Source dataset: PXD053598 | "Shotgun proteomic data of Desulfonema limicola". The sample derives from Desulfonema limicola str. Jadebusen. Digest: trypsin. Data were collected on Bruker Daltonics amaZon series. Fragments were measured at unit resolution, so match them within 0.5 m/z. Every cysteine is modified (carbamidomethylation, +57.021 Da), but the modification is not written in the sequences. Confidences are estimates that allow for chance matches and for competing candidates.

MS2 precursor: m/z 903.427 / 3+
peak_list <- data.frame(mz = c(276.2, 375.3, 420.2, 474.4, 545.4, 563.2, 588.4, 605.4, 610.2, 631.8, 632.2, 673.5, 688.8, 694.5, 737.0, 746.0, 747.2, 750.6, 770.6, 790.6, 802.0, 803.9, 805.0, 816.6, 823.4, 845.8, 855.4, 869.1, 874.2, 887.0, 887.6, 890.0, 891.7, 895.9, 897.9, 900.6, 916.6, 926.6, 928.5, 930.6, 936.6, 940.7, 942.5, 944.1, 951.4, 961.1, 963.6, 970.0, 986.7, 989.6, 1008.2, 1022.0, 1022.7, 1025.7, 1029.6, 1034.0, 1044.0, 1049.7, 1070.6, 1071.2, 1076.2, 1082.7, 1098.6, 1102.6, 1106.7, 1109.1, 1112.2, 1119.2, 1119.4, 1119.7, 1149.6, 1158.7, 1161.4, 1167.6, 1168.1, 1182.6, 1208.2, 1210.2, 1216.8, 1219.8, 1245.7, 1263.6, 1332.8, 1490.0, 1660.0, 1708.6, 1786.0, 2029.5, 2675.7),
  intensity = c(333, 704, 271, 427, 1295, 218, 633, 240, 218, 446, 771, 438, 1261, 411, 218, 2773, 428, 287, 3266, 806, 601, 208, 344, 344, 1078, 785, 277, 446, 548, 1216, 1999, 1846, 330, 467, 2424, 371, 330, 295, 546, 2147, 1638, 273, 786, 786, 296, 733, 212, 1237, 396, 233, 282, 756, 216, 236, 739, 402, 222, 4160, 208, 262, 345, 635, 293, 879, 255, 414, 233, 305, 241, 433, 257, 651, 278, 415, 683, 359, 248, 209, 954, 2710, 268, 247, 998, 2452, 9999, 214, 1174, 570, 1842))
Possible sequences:
1) YKDTDAELIGILNCGDCPGAAVVTR (confidence 99%)
Share of listed intensity explained: 62%
Backbone bonds with an ion: 16 of 24
Source protein: CGGC domain-containing protein (dnl_16150, A0A975B5U0)
Protein positions: 37-61
Organism: Desulfonema limicola
Order not shown by the fragments: Y1-A6, G15-D16, G19-A20, T24-R25
Peaks accounted for:
| m/z | ion |
|---|---|
| 276.2 | y(2) |
| 375.3 | y(3) |
| 474.4 | y(4) |
| 545.4 | y(5) |
| 605.4 | b(5)-H2O |
| 632.2 | y(12)(2+) |
| 673.5 | y(7) |
| 688.8 | y(13)(2+) |
| 694.5 | b(6) |
| 770.6 | y(8) |
| 802.0 | y(15)(2+) |
| 803.9 | b(14)(2+) |
| 823.4 | b(7) |
| 887.0 | y(17)(2+) |
| 890.0 | b(16)(2+) |
| 897.9 | p-H2O(3+) |
| 930.6 | y(9) |
| 936.6 | b(8) |
| 961.1 | b(17)-H2O(2+) |
| 970.0 | b(17)(2+) |
| 1008.2 | y(19)(2+) |
| 1049.7 | b(9) |
| 1082.7 | b(20)(2+) |
| 1102.6 | y(11) |
| 1106.7 | b(10) |
| 1109.1 | b(21)-H2O(2+) |
| 1158.7 | b(22)-H2O(2+) |
| 1167.6 | b(22)(2+) |
| 1208.2 | b(23)-H2O(2+) |
| 1219.8 | b(11) |
| 1245.7 | y(12)-NH3 |
| 1332.8 | b(12) |
| 1490.0 | y(14) |
| 1660.0 | y(16) |